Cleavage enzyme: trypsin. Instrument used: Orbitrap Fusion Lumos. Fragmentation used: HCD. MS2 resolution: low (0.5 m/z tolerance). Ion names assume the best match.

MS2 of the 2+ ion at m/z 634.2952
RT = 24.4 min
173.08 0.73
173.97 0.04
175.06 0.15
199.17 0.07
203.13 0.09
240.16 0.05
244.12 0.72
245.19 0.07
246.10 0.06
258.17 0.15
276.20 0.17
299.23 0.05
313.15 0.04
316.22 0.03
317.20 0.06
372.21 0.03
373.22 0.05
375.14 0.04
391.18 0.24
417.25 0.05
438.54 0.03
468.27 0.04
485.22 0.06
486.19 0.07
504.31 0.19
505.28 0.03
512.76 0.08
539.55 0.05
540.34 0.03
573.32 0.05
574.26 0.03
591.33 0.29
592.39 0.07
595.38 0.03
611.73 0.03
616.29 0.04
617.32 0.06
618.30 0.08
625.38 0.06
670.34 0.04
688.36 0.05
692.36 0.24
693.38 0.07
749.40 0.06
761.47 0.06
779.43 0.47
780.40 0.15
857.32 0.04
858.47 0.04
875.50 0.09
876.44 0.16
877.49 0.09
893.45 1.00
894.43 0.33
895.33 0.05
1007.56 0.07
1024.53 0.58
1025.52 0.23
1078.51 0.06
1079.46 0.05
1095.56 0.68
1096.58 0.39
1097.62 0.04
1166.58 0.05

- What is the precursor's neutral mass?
  It comes to 1266.576 Da, via (m/z − 1.00728) × 2.

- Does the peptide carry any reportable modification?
  No, none.

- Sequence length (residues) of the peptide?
  12 amino acid residues.

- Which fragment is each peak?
  893.45 is y8, 173.08 is b2, 244.12 is b3, 1095.56 is y10, 1024.53 is y9, 779.43 is y7, 1096.58 is y10 isotope, 894.43 is y8 isotope, 591.33 is y5, 692.36 is y6, 391.18 is y3, 1025.52 is y9 isotope, 504.31 is y4, 276.20 is y2, 876.44 is y8-NH3, 258.17 is y2-H2O, 780.40 is y7 isotope, 877.49 is b9, 875.50 is y8-H2O, 512.76 is y9 2+, 1007.56 is y9-NH3, 693.38 is y6 isotope, 592.39 is y5 isotope, 486.19 is y4-H2O, 625.38 is parent-H2O 2+, 761.47 is y7-H2O, 1078.51 is y10-NH3, 1166.58 is y11, 573.32 is y5-H2O, 373.22 is y3-H2O, 1079.46 is y10-NH3 isotope, 375.14 is b4, 505.28 is y4 isotope

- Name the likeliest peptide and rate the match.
  TAAMNSTSIDEK
Match probability: 99%

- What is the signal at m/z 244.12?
  Identity of m/z 244.12: b3 - the first 3 residues (TAA), charge 1+.